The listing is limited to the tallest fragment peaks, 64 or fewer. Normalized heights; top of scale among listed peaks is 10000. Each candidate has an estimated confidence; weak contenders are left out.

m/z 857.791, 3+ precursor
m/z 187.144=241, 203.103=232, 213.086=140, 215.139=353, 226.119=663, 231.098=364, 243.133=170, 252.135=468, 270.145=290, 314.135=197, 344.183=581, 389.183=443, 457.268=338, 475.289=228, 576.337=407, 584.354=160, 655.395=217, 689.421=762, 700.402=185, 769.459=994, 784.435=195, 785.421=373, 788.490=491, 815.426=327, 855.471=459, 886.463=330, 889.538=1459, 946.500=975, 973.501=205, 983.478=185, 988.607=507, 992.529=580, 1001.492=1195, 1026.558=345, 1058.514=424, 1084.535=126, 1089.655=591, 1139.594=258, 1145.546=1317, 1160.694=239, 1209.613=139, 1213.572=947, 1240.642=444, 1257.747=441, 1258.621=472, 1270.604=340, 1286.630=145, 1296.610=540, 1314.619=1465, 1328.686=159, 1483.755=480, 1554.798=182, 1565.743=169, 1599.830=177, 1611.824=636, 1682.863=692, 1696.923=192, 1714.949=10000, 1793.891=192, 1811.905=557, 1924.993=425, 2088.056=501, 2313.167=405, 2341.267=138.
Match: TELSLRN(deam)GEPDTPATVTVITSAGIK [98%]
Formula: C110H187N29O41 | Backbone bonds with an ion: 15 of 24 | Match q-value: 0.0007 | Protein's organism: Streptomyces rimosus | Order not fixed by the main ion series: T1-E2, S4-R6, G8-E9, P10-D11, S21-K25
Fragment matches:
m/z 187.144=241 <n/a>, 203.103=232 <a2>, 213.086=140 <b2-H2O>, 215.139=353 <n/a>, 226.119=663 <n/a>, 231.098=364 <b2>, 243.133=170 <n/a>, 252.135=468 <int TPA-H2O>, 270.145=290 <int TPA>, 314.135=197 <int PDT>, 344.183=581 <b3>, 389.183=443 <n/a>, 457.268=338 <n/a>, 475.289=228 <y5>, 576.337=407 <y6>, 584.354=160 <n/a>, 655.395=217 <n/a>, 689.421=762 <y7>, 700.402=185 <b6>, 769.459=994 <n/a>, 784.435=195 <n/a>, 785.421=373 <n/a>, 788.490=491 <y8>, 815.426=327 <b7>, 855.471=459 <n/a>, 886.463=330 <n/a>, 889.538=1459 <y9>, 946.500=975 <n/a>, 973.501=205 <a9>, 983.478=185 <b9-H2O>, 988.607=507 <y10>, 992.529=580 <n/a>, 1001.492=1195 <b9>, 1026.558=345 <n/a>, 1058.514=424 <n/a>, 1084.535=126 <n/a>, 1089.655=591 <y11>, 1139.594=258 <n/a>, 1145.546=1317 <n/a>, 1160.694=239 <y12>, 1209.613=139 <n/a>, 1213.572=947 <b11>, 1240.642=444 <n/a>, 1257.747=441 <y13>, 1258.621=472 <n/a>, 1270.604=340 <n/a>, 1286.630=145 <a12>, 1296.610=540 <b12-H2O>, 1314.619=1465 <b12>, 1328.686=159 <n/a>, 1483.755=480 <n/a>, 1554.798=182 <n/a>, 1565.743=169 <b15-H2O>, 1599.830=177 <n/a>, 1611.824=636 <n/a>, 1682.863=692 <n/a>, 1696.923=192 <n/a>, 1714.949=10000 <n/a>, 1793.891=192 <n/a>, 1811.905=557 <n/a>, 1924.993=425 <n/a>, 2088.056=501 <n/a>, 2313.167=405 <n/a>, 2341.267=138 <y23>.

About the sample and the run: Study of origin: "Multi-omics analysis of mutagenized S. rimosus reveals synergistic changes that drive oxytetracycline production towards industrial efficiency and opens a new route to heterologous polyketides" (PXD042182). Derived from Streptomyces rimosus subsp. rimosus. Conditions of this sample: material: cells. The digesting enzyme was trypsin. Instrument of acquisition: Q Exactive HF. The software merged each recognised isotope cluster into one peak at charge 1.